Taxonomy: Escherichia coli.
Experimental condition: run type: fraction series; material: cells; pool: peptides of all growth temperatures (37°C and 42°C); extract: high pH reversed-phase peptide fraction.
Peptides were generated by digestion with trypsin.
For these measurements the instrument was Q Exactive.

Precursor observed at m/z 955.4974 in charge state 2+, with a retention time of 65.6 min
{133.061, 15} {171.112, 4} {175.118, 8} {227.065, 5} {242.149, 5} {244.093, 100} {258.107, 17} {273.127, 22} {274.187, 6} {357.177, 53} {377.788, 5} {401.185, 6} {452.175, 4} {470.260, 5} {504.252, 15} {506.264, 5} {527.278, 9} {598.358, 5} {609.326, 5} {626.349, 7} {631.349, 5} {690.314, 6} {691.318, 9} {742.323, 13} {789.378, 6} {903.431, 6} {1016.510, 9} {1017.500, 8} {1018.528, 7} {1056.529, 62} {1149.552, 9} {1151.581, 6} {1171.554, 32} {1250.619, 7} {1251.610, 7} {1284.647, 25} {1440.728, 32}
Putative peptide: DQLLGVIDPEQAENQIK - 99%
Modifications: none
Elemental formula: C82H136N22O30
Monoisotopic mass: 1908.9793 Da
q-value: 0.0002
Protein: Macrolide export protein MacA (macA, P64176)
Residues: 86-102
Taxon: Escherichia coli
Observed mass: 1908.980 Da
Residues whose order the peaks leave open: D1-Q2, P9-K17
Fragment assignments: 1056.53 -> y9 | 1171.55 -> y10 +D | 1284.65 -> y11 +I | 1440.73 -> y13 +GV | 244.09 -> b2 +DQ | 357.18 -> b3 +L | 470.26 -> b4 +L | 527.28 -> b5 +G | 626.35 -> b6 +V | 227.07 -> b2-NH3 | 609.33 -> b6-NH3 | 598.36 -> a6 | 171.11 -> int(LG) | 242.15 -> int(QL) | 258.11 -> int(EQ)